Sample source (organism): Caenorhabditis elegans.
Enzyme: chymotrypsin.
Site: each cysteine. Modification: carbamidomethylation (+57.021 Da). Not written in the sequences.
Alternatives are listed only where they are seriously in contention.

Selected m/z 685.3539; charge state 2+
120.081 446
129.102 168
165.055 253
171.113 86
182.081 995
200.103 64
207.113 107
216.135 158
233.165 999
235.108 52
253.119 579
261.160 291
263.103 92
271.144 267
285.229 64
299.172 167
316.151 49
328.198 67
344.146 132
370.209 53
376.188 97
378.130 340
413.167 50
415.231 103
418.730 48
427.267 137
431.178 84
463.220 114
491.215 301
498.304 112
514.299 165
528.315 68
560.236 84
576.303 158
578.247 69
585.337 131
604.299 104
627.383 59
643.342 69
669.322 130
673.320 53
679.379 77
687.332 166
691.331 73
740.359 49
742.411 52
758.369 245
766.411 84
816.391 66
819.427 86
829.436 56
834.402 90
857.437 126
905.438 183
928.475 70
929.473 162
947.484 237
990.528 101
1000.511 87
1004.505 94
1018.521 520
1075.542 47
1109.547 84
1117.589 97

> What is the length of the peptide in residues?
A total of 12 residues.

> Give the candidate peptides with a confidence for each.
IFDDLSKQAVAY [confident, 99%]

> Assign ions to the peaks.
{"F immonium": 120.08, "int AV": 171.11, "y1": 182.08, "int QA": 200.10, "int SK": 216.14, "a2": 233.17, "y2-H2O": 235.11, "y2": 253.12, "b2": 261.16, "int FD": 263.10, "int QAV": 299.17, "int DLS": 316.15, "int KQA": 328.20, "int DDL": 344.15, "int QAVA": 370.21, "b3": 376.19, "int FDD": 378.13, "int SKQA": 415.23, "int KQAV": 427.27, "int DDLS": 431.18, "a4": 463.22, "b4": 491.22, "a5": 576.30, "b5": 604.30, "b6-H2O": 673.32, "y6": 679.38, "b6": 691.33, "y7": 766.41, "b7": 819.43, "b8-H2O": 929.47, "b8": 947.48, "a9": 990.53, "b9-H2O": 1000.51, "b9": 1018.52, "y10": 1109.55, "b10": 1117.59}

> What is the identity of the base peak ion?
The peak at m/z 233.165 comes from a2, that is, the first 2 residues (IF), charge 1+, minus CO.